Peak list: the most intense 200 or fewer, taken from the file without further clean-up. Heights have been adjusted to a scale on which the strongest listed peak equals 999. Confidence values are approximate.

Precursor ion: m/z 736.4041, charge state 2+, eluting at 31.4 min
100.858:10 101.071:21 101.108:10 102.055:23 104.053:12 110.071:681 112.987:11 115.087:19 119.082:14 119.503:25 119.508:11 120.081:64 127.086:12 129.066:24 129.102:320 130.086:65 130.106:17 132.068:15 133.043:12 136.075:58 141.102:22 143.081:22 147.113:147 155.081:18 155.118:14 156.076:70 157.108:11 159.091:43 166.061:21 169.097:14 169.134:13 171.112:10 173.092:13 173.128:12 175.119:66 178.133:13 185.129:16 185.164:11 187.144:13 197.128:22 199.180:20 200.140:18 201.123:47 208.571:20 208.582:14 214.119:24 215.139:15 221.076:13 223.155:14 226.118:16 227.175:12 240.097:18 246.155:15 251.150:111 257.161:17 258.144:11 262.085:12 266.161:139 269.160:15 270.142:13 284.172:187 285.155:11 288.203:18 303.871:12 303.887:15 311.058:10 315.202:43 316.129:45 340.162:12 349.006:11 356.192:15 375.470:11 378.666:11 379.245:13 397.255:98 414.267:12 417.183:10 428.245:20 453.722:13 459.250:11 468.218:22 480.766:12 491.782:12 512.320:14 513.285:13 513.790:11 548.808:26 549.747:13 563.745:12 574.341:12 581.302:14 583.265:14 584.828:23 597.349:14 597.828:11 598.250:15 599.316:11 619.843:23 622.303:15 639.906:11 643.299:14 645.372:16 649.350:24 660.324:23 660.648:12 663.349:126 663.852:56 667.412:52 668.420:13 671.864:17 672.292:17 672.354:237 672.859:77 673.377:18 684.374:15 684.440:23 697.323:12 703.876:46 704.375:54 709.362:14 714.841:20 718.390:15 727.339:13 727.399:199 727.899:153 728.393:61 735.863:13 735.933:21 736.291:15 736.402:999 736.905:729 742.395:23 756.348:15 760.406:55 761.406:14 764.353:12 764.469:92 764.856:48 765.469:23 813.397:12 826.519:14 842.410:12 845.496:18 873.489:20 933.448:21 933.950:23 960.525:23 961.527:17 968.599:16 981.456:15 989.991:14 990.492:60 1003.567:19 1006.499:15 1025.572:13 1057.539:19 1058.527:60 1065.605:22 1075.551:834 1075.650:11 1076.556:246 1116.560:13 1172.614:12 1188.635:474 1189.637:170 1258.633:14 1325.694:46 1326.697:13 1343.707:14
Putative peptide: RLANFASLSDLHK
Probability: 99%
Mods: none; Share of listed intensity explained: 70%; Cleavages seen: 7 of 12; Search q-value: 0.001; Protein: Acyl-coenzyme A diphosphatase NUDT19 (NUDT19, A8MXV4); Location: 266-278; Neutral mass: 1470.794 Da; Residues the ladder does not order: R1-A6
Annotation:
parent^2+: 736.402
b10: 1075.551
parent^2+ isotope: 736.905
imm. H: 110.071
b11: 1188.635
y1-18: 129.102
b10 isotope: 1076.556
parent-18^2+: 727.399
y2: 284.172
b11 isotope: 1189.637
parent-18^2+ isotope: 727.899
y1: 147.113
y2-18: 266.161
b12^2+: 663.349
int LH: 251.150
y3: 397.255
y1-17: 130.086
imm. F: 120.081
b10-17: 1058.527
b12^2+ isotope: 663.852
b7: 760.406
int SL: 201.123
b12: 1325.694
y12-18^2+: 649.350
b7-18: 742.395
b9: 960.525
b8-18^2+: 428.245
b8: 873.489
b10-18: 1057.539
a8: 845.496
b6: 673.377
y1-18 isotope: 130.106
b9 isotope: 961.527
int LA: 185.129
int LH-28: 223.155
b7 isotope: 761.406
y5-18: 581.302
y3-18: 379.245
b12 isotope: 1326.697
b9^2+: 480.766
int SL-28: 173.128
y5: 599.316
imm. K: 101.108

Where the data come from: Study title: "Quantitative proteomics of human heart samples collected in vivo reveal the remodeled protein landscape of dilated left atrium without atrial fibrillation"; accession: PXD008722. Sample organism: Homo sapiens. The peptides come from proteins digested with trypsin. The mass spectrometer used was Q Exactive, with HCD as the fragmentation method.